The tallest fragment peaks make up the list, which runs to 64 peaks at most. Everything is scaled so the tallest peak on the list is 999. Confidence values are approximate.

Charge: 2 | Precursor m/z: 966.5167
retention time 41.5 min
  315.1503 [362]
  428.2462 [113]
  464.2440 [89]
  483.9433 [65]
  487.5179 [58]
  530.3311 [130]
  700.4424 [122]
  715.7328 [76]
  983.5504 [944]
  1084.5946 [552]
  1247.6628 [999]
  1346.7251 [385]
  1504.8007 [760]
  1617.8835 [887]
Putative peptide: WQIGTVYTPADAVAQALK 90%
Modified residues: none | Formula: C89H138N22O26 | Precursor error: +1.9 ppm | Share of listed intensity explained: 93% | Backbone bonds with an ion: 8 of 17 | Residues the ladder does not order: W1-Q2, G4-T5, P9-D11, A12-V13, A14-K18
What each peak is: b2 at 315.15, y5 at 530.33, y7 at 700.44, y10 at 983.55, y11 at 1084.59, y12 at 1247.66, y13 at 1346.73, y15 at 1504.80, y16 at 1617.88

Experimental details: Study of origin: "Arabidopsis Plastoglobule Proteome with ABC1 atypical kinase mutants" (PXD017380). Species sampled: Arabidopsis thaliana. Sample details: strain: Col-0; time: 2.5 weeks growth; medium: soil, 16 hour photoperiod. Proteins were proteolysed with trypsin. The data come from Q Exactive.